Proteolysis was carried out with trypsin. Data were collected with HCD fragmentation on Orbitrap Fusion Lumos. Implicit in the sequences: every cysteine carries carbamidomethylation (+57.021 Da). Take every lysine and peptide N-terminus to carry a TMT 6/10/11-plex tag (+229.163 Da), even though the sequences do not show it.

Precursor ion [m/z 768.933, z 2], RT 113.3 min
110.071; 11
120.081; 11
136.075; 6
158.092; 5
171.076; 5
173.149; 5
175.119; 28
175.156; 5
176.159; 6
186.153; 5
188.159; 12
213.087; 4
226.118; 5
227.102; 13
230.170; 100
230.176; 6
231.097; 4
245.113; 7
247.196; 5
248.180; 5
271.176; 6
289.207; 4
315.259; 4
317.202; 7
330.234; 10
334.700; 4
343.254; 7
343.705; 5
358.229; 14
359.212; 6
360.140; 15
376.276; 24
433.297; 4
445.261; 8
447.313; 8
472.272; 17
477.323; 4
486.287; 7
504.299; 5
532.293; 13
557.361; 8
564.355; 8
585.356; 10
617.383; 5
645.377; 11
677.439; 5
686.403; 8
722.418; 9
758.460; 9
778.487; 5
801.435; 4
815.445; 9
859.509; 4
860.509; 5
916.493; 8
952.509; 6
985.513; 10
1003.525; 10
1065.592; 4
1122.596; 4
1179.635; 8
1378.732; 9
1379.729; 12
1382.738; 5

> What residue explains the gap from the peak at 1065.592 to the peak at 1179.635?
Here the gap is 114.043, a match for asparagine (N) with its residue mass of 114.043.

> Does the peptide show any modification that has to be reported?
None.

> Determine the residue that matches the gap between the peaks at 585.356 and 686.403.
The peaks are 101.047 apart, matching threonine (T) with residue mass 101.048.

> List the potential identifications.
QNITETSFVLR
Match probability: 0.99
Next best: none close

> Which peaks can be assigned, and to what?
F immonium 120.081, y1-NH3+ 158.092, y1+ 175.119, cleaved tag 230.170, y2-NH3+ 271.176, a1+ 330.234, b1+ 358.229, b2+ 472.272, a3+ 557.361, b3+ 585.356, b4+ 686.403, y6+ 722.418, b5+ 815.445, b6+ 916.493, y8+ 952.509, b7-H2O+ 985.513, b7+ 1003.525, y9+ 1065.592, y10+ 1179.635

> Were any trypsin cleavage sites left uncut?
There are none.

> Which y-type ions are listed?
y1, y6, y8, y9 and y10.